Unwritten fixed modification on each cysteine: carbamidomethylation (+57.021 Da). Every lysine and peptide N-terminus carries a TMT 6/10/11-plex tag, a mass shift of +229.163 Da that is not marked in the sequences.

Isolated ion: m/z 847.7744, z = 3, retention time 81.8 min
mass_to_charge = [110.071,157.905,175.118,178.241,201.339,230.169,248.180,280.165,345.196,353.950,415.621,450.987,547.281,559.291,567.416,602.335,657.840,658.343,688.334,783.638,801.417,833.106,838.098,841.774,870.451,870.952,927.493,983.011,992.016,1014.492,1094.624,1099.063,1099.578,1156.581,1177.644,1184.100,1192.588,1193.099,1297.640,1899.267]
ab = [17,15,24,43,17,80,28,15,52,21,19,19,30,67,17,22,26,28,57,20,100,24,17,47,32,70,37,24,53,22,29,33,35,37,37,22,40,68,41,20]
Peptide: DVDELPSLQ(+0.98)PSVGSPSRPTSSR (confidence 35%)
Measured neutral mass: 2540.301 Da
Peak annotations:
175.118	y1
547.281	y5
657.840	y13++
870.952	y17++
927.493	y18++
992.016	y19++
1099.063	y21++
345.196	b1
559.291	b3
688.334	b4
801.417	b5
1184.100	b21++
870.451	y8-NH3
1014.492	y10-NH3
1297.640	y13-NH3
983.011	y19-H2O++
841.774	prec-H2O+++
230.169	tag ion
658.343	y13++ iso1

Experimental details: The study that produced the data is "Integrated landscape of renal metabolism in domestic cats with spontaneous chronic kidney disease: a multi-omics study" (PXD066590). The sample material stems from Felis catus. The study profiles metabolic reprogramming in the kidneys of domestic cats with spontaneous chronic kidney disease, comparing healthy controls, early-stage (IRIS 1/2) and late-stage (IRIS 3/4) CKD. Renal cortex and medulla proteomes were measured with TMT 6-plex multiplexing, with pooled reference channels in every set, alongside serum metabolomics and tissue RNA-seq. Cleaved with trypsin. Instrument = Orbitrap Fusion Lumos.